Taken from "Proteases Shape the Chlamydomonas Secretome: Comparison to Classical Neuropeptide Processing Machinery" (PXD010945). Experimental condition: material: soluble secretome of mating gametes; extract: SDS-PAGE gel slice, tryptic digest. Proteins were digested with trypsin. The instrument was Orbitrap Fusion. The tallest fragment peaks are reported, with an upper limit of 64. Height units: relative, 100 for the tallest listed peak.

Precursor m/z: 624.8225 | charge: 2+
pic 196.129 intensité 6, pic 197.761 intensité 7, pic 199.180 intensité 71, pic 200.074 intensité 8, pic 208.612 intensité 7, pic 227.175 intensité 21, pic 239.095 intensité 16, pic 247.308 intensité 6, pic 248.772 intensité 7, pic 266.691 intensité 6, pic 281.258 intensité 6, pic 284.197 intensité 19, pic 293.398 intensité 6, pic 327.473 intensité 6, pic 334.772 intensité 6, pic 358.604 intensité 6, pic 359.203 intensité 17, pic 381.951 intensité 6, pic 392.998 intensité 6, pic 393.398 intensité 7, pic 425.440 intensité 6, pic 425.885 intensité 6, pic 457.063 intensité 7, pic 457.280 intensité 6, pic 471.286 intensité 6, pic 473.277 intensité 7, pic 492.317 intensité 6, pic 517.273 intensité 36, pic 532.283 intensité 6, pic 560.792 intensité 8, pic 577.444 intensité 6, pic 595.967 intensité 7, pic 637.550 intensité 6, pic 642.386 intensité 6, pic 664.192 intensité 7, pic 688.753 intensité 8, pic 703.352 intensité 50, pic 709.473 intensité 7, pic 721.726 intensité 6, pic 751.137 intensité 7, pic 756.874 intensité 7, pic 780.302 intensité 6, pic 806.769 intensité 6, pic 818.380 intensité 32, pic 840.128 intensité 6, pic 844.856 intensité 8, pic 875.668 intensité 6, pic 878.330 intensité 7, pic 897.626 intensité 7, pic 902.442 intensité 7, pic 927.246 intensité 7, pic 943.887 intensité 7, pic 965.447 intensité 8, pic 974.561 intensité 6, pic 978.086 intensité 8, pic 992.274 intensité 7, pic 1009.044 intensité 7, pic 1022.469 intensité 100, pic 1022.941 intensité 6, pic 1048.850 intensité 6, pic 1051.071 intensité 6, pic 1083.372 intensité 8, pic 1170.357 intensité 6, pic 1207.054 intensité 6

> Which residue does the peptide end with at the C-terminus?
It is arginine (R).

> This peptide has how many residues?
The peptide is 11 residues long.

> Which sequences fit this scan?
LLGFDWGTPSR, 99%

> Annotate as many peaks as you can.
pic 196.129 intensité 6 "?", pic 197.761 intensité 7 "?", pic 199.180 intensité 71 "a2", pic 200.074 intensité 8 "?", pic 208.612 intensité 7 "?", pic 227.175 intensité 21 "b2", pic 239.095 intensité 16 "?", pic 247.308 intensité 6 "?", pic 248.772 intensité 7 "?", pic 266.691 intensité 6 "?", pic 281.258 intensité 6 "?", pic 284.197 intensité 19 "b3", pic 293.398 intensité 6 "?", pic 327.473 intensité 6 "?", pic 334.772 intensité 6 "?", pic 358.604 intensité 6 "?", pic 359.203 intensité 17 "y3", pic 381.951 intensité 6 "?", pic 392.998 intensité 6 "?", pic 393.398 intensité 7 "?", pic 425.440 intensité 6 "?", pic 425.885 intensité 6 "?", pic 457.063 intensité 7 "?", pic 457.280 intensité 6 "?", pic 471.286 intensité 6 "?", pic 473.277 intensité 7 "?", pic 492.317 intensité 6 "?", pic 517.273 intensité 36 "y5", pic 532.283 intensité 6 "?", pic 560.792 intensité 8 "?", pic 577.444 intensité 6 "?", pic 595.967 intensité 7 "?", pic 637.550 intensité 6 "?", pic 642.386 intensité 6 "?", pic 664.192 intensité 7 "?", pic 688.753 intensité 8 "?", pic 703.352 intensité 50 "y6", pic 709.473 intensité 7 "?", pic 721.726 intensité 6 "?", pic 751.137 intensité 7 "?", pic 756.874 intensité 7 "?", pic 780.302 intensité 6 "?", pic 806.769 intensité 6 "?", pic 818.380 intensité 32 "y7", pic 840.128 intensité 6 "?", pic 844.856 intensité 8 "?", pic 875.668 intensité 6 "?", pic 878.330 intensité 7 "?", pic 897.626 intensité 7 "?", pic 902.442 intensité 7 "?", pic 927.246 intensité 7 "?", pic 943.887 intensité 7 "?", pic 965.447 intensité 8 "y8", pic 974.561 intensité 6 "?", pic 978.086 intensité 8 "?", pic 992.274 intensité 7 "?", pic 1009.044 intensité 7 "?", pic 1022.469 intensité 100 "y9", pic 1022.941 intensité 6 "?", pic 1048.850 intensité 6 "?", pic 1051.071 intensité 6 "?", pic 1083.372 intensité 8 "?", pic 1170.357 intensité 6 "?", pic 1207.054 intensité 6 "?"